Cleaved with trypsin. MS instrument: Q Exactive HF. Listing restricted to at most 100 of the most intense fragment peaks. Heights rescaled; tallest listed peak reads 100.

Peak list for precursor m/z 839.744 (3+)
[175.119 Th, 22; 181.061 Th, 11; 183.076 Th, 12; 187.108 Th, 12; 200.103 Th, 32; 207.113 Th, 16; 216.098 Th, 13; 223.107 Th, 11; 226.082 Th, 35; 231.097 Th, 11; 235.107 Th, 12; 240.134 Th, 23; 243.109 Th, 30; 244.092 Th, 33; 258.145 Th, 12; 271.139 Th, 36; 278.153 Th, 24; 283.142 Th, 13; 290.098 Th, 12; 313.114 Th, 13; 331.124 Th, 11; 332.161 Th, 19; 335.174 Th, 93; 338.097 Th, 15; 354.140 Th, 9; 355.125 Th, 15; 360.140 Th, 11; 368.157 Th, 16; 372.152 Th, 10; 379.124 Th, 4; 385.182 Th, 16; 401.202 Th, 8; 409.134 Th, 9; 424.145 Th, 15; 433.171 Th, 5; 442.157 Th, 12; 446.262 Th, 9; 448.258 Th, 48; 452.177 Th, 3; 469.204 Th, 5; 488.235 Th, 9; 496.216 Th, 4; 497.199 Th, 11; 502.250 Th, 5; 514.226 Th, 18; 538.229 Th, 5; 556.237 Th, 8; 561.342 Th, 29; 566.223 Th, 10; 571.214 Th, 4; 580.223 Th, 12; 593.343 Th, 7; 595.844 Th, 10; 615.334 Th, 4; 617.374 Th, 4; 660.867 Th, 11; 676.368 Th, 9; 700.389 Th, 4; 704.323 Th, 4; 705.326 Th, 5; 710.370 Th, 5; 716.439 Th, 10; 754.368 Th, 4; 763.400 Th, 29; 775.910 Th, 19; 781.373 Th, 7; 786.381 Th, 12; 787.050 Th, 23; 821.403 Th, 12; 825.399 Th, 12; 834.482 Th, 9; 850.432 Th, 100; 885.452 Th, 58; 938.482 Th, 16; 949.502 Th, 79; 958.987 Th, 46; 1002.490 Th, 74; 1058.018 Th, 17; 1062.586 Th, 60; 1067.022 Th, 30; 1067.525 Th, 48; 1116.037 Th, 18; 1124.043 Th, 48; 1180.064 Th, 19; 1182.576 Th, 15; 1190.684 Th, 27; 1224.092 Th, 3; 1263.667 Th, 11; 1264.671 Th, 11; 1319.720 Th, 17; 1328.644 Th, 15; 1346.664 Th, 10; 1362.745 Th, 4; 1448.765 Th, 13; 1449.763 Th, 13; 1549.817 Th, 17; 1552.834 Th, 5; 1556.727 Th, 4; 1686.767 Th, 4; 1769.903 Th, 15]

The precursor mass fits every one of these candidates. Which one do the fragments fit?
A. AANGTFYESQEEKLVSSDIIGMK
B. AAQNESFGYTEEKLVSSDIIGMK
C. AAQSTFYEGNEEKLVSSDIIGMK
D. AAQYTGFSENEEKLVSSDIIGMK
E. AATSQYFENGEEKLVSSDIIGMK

B

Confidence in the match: 0.98
Fragment ions:
y2: 278.153
y3: 335.174
y4: 448.258
y5: 561.342
y6: 676.368
y7: 763.400
y8: 850.432
y9: 949.502
y10: 1062.586
y11: 1190.684
y11++: 595.844
y12: 1319.720
y13: 1448.765
y14: 1549.817
y16: 1769.903
y16++: 885.452
y17++: 958.987
y19++: 1067.022
y20++: 1124.043
b3: 271.139
b4: 385.182
b5: 514.226
y19-H2O++: 1058.018
b4-NH3: 368.157
b5-H2O: 496.216
b5-NH3: 497.199
b15-H2O++: 825.399
int VS: 187.108
int AQ: 200.103
int SF-CO: 207.113
int NE-CO: 216.098
int NE-H2O: 226.082
int TE: 231.097
int SF: 235.107
int EK-H2O: 240.134
int QN: 243.109
int NE: 244.092
int EK: 258.145
int SSD: 290.098
int NES-H2O: 313.114
int NES: 331.124
int QNE-H2O: 354.140
int TEE: 360.140
int QNE: 372.152
int FGYT: 469.204
int TEEK: 488.235
y19++ isotope: 1067.525
y13 isotope: 1449.763